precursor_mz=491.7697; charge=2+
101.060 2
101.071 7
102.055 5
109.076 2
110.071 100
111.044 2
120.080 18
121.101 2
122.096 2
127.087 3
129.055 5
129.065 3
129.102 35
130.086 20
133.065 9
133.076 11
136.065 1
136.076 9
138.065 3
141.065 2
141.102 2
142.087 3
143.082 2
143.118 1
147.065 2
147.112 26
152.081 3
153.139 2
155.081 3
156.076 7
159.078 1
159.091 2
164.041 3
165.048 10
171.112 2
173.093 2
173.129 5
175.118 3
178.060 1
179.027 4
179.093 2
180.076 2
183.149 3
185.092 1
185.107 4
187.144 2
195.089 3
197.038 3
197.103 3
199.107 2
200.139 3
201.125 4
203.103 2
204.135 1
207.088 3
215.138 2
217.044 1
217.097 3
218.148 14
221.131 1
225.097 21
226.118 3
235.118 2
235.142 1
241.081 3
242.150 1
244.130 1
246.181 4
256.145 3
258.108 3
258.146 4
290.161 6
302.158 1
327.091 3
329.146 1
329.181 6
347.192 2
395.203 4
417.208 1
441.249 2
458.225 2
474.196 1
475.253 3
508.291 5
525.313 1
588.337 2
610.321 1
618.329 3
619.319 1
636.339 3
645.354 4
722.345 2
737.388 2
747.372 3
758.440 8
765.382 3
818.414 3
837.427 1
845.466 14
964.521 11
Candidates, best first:
#1 HSLGLQEAK | 0.99
Modifications: none
Calculated mass: 981.5243 Da
Backbone bonds with an ion: 8 of 8
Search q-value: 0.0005
Source protein: mRNA-binding translational repressor (DASC09_052300, A0AAV5QTH6)
Order not fixed by the main ion series: none
Identified fragments: imm Q 101.071, imm E 102.055, imm H 110.071, y1-18 129.102, y1-17 130.086, internal LG-28 143.118, y1 147.112, internal LG 171.112, a2 197.103, y2-18 200.139, y2-17 201.125, b2-18 207.088, y2 218.148, b2 225.097, internal LQ 242.150, internal QE 258.108, internal SLG 258.146, internal QEA 329.146, y3-18 329.181, y3 347.192, b4 395.203, y4-17 458.225, y4 475.253, b5 508.291, y5 588.337, b6-18 618.329, b6-17 619.319, b6 636.339, y6 645.354, a7 737.388, b7-18 747.372, y7 758.440, b7 765.382, b8-18 818.414, y8 845.466

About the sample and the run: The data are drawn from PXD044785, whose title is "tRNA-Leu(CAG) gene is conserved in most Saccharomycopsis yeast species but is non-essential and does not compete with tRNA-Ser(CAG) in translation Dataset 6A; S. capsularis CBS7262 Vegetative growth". The sample derives from Saccharomycopsis capsularis. Sample details: strain: CBS7262; material: cells; time: vegetative growth, 3 days; medium: YPD agar. The enzyme used for digestion was trypsin. Spectra were acquired on Q Exactive. Fragments with a clear isotope pattern were recalculated as singly charged ions.